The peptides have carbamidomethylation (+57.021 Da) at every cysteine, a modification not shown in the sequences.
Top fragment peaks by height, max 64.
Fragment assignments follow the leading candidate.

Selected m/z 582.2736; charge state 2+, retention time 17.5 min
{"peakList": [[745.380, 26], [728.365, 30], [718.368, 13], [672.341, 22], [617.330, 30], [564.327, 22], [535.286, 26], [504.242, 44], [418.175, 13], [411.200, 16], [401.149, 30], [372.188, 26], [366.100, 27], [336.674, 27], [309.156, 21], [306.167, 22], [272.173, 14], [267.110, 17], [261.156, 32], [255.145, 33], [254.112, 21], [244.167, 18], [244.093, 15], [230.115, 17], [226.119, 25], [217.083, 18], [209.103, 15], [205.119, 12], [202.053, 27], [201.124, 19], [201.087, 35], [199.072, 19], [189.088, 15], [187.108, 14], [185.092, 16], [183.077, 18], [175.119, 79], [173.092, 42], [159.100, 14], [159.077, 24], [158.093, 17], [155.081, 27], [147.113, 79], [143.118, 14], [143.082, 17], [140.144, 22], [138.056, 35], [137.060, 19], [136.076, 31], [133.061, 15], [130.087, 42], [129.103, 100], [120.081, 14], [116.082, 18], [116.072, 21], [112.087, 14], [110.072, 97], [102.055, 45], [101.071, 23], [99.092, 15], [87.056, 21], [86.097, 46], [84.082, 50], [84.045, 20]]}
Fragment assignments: 147.113: y1 +K, 261.156: y2 +N, 504.242: y4 +DQ, 617.330: y5 +L, 745.380: y6 +Q, 201.087: b2 +EA, 129.103: y1-18, 130.087: y1-17, 372.188: y3-17, 728.365: y6-17, 183.077: b2-18, 254.112: b3-18, 401.149: b4-18, 102.055: a1, 173.092: a2, 418.175: internal AAM(ox)Q, 84.045: imm E-18, 84.082: imm K-17, 86.097: imm L/I, 87.056: imm N, 101.071: imm Q
Interpretation: EAAM(ox)QLDQNK
ID confidence: confident
Elemental formula: C46H78N14O19S
Theoretical neutral mass: 1162.5288 Da
Cleavages seen: 6 of 9
Source protein: Activating signal cointegrator 1 complex subunit 3 (CELE_Y54E2A.4, Q9XWI1)
Position in protein: 796-805
Protein's organism: Caenorhabditis elegans
Order not shown by the fragments: E1-A2, A3-M4, D7-Q8

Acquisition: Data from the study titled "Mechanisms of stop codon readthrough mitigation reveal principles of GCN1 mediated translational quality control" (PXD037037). Organisms in this study: Caenorhabditis elegans and Homo sapiens. The proteins were cleaved with trypsin. Instrument and fragmentation method: Q Exactive HF, HCD.